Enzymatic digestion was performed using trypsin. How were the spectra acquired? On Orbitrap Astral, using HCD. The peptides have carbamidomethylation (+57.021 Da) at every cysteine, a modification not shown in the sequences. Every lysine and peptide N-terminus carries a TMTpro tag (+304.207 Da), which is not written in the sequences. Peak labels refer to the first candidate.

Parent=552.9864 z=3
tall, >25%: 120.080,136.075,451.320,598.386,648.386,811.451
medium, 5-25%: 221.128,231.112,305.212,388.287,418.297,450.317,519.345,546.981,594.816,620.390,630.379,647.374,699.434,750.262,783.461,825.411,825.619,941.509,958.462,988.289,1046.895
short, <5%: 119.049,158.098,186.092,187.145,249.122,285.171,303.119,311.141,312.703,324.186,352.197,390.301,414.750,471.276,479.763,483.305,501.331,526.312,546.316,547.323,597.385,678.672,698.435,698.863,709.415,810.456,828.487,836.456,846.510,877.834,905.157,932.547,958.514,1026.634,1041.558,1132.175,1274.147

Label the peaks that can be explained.
y1 at 451.32 | y2 at 598.39 | y3 at 699.43 | y4 at 846.51 | b1 at 418.30 | b2 at 519.35 | b3 at 648.39 | b4 at 811.45 | b5 at 958.51 | y4-H2O at 828.49 | y4-H2O++ at 414.75 | b2-H2O at 501.33 | b3-H2O at 630.38 | b6-H2O at 1041.56 | a1 at 390.30 | a3 at 620.39 | a4 at 783.46 | parent-H2O+++ at 546.98 | internal FT-CO at 221.13 | internal FT-H2O at 231.11 | internal FT at 249.12 | internal YF at 311.14 | imm F at 120.08 | imm Y at 136.08 | tag ion at 305.21

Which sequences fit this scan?
LTEYFTFK [99%]